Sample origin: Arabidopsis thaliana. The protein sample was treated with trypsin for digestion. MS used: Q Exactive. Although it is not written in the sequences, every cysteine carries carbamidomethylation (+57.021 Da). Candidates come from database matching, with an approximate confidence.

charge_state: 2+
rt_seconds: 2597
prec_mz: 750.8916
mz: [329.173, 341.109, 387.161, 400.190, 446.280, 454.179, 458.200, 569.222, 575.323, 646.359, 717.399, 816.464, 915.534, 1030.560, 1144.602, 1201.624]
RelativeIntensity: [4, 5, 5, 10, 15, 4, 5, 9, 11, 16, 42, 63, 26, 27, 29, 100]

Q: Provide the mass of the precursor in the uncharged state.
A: Neutral mass = 2 × (m/z − 1.00728) = 1499.769 Da.

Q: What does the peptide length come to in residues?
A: 14 residues long.

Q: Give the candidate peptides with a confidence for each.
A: DALGNDVVAAEWLK [almost certain]

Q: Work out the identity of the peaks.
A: 446.280 is y3; 569.222 is b6-NH3; 575.323 is y4; 646.359 is y5; 717.399 is y6; 816.464 is y7; 915.534 is y8; 1030.560 is y9; 1144.602 is y10; 1201.624 is y11

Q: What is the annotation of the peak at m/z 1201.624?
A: The peak at m/z 1201.624 comes from y11, that is, the last 11 residues (GNDVVAAEWLK), charge 1+.